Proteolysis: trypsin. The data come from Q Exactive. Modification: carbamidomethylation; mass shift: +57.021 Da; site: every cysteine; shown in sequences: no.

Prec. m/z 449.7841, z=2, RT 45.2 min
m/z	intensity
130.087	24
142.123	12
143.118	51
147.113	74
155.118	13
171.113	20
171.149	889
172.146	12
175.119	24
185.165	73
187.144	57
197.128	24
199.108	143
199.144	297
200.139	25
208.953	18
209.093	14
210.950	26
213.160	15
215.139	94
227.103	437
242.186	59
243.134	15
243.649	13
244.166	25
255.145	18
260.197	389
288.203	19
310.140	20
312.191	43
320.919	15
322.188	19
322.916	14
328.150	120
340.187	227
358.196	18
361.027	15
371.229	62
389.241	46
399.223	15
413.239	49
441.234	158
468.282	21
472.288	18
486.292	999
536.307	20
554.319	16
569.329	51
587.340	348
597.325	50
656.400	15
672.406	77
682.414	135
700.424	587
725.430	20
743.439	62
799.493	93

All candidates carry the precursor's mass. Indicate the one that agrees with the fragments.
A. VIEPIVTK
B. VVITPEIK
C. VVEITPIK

B, that is, VVITPEIK.

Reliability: 0.99
Assigned peaks: 147.113 -> y1+ +K | 260.197 -> y2+ +I | 389.241 -> y3+ +E | 486.292 -> y4+ +P | 243.649 -> y4++ | 587.340 -> y5+ +T | 700.424 -> y6+ +I | 799.493 -> y7+ +V | 199.144 -> b2+ +VV | 130.087 -> y1-NH3+ | 242.186 -> y2-H2O+ | 371.229 -> y3-H2O+ | 468.282 -> y4-H2O+ | 569.329 -> y5-H2O+ | 682.414 -> y6-H2O+ | 171.149 -> a2+ | 171.113 -> internal TP-CO | 185.165 -> internal VI-CO | 187.144 -> internal IT-CO | 197.128 -> internal IT-H2O | 199.108 -> internal TP | 209.093 -> internal PE-H2O | 213.160 -> internal VI | 215.139 -> internal IT | 227.103 -> internal PE | 243.134 -> internal EI | 310.140 -> internal TPE-H2O | 312.191 -> internal ITP | 328.150 -> internal TPE | 340.187 -> internal PEI | 441.234 -> internal ITPE